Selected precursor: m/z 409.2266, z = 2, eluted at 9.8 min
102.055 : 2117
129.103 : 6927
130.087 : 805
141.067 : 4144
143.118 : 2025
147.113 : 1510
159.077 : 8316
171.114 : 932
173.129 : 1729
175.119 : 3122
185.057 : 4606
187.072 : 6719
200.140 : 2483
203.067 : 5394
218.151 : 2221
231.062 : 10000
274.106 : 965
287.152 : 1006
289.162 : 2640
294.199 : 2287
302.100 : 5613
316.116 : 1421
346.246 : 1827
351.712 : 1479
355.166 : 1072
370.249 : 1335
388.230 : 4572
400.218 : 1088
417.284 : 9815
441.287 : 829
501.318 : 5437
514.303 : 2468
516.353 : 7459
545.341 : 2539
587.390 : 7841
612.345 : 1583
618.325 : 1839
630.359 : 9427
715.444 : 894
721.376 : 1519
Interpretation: DDAVAKAK
ID confidence: almost certain, 99%
Not ruled out: n/a
Modified residues: none
Elemental formula: C34H60N10O13
Precursor error: +5.5 ppm
Intensity explained: 62%
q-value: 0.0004
Source protein: ATP synthase subunit beta (atpD, A0A1M6HP77)
Neutral mass: 816.439 Da
Termini: one end was not made by the enzyme
Interpreted peaks:
- 129.103: y1-H2O
- 130.087: y1-NH3
- 143.118: internal-AV-CO
- 147.113: y1
- 159.077: internal-DA-CO
- 171.114: internal-AV
- 187.072: internal-DA
- 200.140: y2-H2O
- 203.067: a2
- 218.151: y2
- 231.062: b2
- 274.106: a3
- 294.199: y6++
- 302.100: b3
- 346.246: y3
- 351.712: y7++
- 370.249: internal-AVAK
- 400.218: parent-H2O++
- 417.284: y4
- 516.353: y5
- 587.390: y6

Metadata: The sample was sourced from Desulfofundulus sp. TPOSR. Sample details: strain: TPOSR (DSM 110707); genome: GCF_011393055.1; material: cells; time: mid-exponential phase. Proteolytic enzyme: trypsin. Instrument: Orbitrap Exploris 480, HCD.